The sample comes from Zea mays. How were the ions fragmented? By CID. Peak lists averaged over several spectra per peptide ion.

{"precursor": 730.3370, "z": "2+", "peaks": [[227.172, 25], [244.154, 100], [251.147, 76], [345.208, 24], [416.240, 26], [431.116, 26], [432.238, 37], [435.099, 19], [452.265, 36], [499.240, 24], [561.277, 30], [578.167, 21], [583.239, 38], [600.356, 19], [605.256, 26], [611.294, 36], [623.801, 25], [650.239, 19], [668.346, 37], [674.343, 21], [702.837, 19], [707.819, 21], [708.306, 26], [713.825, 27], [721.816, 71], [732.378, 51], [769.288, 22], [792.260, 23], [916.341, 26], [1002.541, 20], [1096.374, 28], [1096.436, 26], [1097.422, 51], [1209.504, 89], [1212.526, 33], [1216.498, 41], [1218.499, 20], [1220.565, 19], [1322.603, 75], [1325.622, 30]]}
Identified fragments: 345.21 (y3 +TPK); 432.24 (y4 +S); 561.28 (y5 +E); 1096.44 (y9); 1209.50 (y10 +I); 605.26 (y10++); 1322.60 (y11 +L); 251.15 (b2 +HL); 611.29 (b5 +ISC(cam)); 1216.50 (b10); 1097.42 (b9-H2O); 721.82 (prec-NH3++); 227.17 (int LI); 578.17 (int C(cam)C(cam)QE)
Best candidate: HLISC(cam)C(cam)QESTPK - 99%
Modifications: carbamidomethylation on C5 and carbamidomethylation on C6 | Theoretical neutral mass: 1458.6595 Da | Order not shown by the fragments: S4-C5, C6-Q7, P11-K12